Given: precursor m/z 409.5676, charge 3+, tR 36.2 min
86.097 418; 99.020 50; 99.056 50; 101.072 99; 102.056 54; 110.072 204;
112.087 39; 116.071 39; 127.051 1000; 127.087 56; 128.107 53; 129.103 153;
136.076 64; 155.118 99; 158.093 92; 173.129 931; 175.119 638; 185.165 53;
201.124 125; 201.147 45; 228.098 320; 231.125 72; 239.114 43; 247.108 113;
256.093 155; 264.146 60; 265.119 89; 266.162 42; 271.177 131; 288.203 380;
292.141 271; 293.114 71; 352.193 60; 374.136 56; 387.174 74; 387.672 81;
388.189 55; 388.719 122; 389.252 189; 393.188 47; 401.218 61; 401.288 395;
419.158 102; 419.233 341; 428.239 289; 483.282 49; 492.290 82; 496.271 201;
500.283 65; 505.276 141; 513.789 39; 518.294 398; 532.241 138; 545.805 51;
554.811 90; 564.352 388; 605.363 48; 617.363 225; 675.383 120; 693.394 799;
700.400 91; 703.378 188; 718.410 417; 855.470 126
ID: TVK[Carbamyl]HTVETLR, 85%
Modifications: carbamylation on K3
Monoisotopic mass: 1225.6779 Da
Error: +2.5 ppm
Backbone bonds with an ion: 8 of 9
Order taken from the database: T1-V2
Interpreted peaks:
| m/z | ion |
|---|---|
| 173.129 | a2 |
| 175.119 | y1 |
| 86.097 | imm(L/I) |
| 718.410 | y6 |
| 518.294 | y4 |
| 288.203 | y2 |
| 419.233 | y7-H2O 2+ |
| 428.239 | y7 2+ |
| 617.363 | y5 |
| 110.072 | imm(H) |
| 389.252 | y3 |
| 505.276 | y8-NH3 2+ |
| 271.177 | y2-NH3 |
| 855.470 | y7 |
| 201.124 | b2 |
| 158.093 | y1-NH3 |
| 700.400 | y6-H2O |
| 554.811 | y9-NH3 2+ |
| 500.283 | y4-H2O |
| 102.056 | imm(E) |
| 239.114 | internal-HT |
| 112.087 | imm(R-NH3) |
| 513.789 | y8 2+ |

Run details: The origin of the sample is Methanococcus maripaludis. Cell pellets lysed in urea/thiourea, reduced with DTT, alkylated with iodoacetamide, trypsin digested, ZipTip C18 desalted; nanoLC on Acclaim PepMap C18 with label-free DDA on a Q Exactive HF via NanoMate. Sample details: strain: JJ (DSM 2067); genome: CP026606; material: cells; medium: McSe medium. The digest was prepared with trypsin. Ions fragmented via HCD.